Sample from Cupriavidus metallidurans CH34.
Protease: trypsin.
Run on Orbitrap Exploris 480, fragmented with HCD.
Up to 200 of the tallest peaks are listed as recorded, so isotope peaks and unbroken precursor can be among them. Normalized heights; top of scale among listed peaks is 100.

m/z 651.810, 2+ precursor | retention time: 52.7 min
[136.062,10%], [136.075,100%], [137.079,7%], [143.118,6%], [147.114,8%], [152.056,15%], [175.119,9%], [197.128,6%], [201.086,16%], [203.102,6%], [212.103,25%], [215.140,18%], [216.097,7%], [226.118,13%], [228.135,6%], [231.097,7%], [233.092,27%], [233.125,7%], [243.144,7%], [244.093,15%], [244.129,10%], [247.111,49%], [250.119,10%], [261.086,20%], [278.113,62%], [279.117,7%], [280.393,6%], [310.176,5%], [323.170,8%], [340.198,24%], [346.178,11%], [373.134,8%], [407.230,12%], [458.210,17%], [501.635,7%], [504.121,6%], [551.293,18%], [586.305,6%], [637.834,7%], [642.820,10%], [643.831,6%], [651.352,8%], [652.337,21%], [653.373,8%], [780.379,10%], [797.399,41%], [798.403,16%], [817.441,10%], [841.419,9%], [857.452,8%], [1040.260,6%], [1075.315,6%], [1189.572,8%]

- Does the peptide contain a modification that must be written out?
  No, nothing to report.

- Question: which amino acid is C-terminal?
  M, methionine.

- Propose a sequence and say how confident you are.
  YNLDPNKPNPM
Probability: 0.99

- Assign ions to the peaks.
  immonium Y = 136.075, b_2 = 278.113, y_2 = 247.111, y_7 = 797.399, int. PN = 212.103, int. PNK = 340.198, b_2-NH3 = 261.086, int. PNKPN = 551.293, y_4 = 458.210, y_7 isotope = 798.403, parent-H2O++ = 642.820, a_2 = 250.119, y_7-NH3 = 780.379, int. NK = 243.144, immonium Y isotope = 137.079, b_2 isotope = 279.117, int. NL = 228.135, y_5 = 586.305

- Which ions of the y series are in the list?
  y2, y4, y5 and y7.

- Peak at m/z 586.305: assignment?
  Peak m/z 586.305 -> y_5: the last 5 residues (KPNPM), charge 1+.

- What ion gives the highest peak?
  The ion at m/z 136.075 is immonium Y, corresponding to the immonium ion of tyrosine.

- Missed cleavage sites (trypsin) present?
  Zero.